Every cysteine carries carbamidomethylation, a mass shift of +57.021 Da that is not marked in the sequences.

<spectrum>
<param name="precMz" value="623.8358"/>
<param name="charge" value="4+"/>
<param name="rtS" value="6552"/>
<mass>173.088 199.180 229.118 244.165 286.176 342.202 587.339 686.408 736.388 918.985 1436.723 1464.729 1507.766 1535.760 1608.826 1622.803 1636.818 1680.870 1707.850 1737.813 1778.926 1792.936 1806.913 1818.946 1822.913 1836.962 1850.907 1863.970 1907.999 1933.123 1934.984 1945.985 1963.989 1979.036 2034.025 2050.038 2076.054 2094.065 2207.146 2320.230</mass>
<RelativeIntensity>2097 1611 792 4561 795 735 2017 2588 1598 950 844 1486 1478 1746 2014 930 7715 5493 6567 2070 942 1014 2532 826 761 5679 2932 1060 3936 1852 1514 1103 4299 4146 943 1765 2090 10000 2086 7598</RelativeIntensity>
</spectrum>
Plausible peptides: unassigned
Neutral mass: 2491.314 Da

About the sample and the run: Protease used: trypsin. These spectra were measured on Q Exactive Plus.